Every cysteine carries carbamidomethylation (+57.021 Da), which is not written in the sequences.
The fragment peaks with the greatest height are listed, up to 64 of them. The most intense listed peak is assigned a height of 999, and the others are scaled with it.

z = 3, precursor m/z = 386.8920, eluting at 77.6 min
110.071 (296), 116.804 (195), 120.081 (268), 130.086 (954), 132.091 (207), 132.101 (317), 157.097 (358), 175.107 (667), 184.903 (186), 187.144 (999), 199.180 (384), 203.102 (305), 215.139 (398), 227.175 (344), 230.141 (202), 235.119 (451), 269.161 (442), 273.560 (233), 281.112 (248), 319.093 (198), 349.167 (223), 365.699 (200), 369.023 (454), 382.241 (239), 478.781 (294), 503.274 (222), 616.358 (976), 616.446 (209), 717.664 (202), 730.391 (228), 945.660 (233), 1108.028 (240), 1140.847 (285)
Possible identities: {"TTILNPHIHL": "99%"}
Molecular formula: C53H87N15O14; Monoisotopic mass: 1157.6557 Da; Precursor mass error: -1.3 ppm; Bond coverage: 6 of 9; From protein: Calcium/calmodulin-dependent protein kinase type II subunit alpha (CAMK2A, Q9UQM7); Protein positions: 412-421; Precursor neutral mass: 1157.654 Da; Peptide ends: one end was not made by the enzyme
Labelled peaks:
- H immonium, 110.071
- y1, 132.101
- a2, 175.107
- b2, 203.102
- y2, 269.161
- y6++, 365.699
- y3, 382.241
- y8++, 478.781
- y5, 616.358
- y6, 730.391

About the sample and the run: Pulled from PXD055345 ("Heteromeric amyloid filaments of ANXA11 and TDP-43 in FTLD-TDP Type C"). Species sampled: Homo sapiens. Recorded for this sample: material: prefrontal cortex, sarkosyl-insoluble filament extract; clinical group: FTLD-TDP type C; extract: sarkosyl-insoluble, chymotrypsin digest; fraction: 5. Proteolytic enzyme: chymotrypsin. For these measurements the instrument was Q Exactive Plus and fragmentation was done by HCD.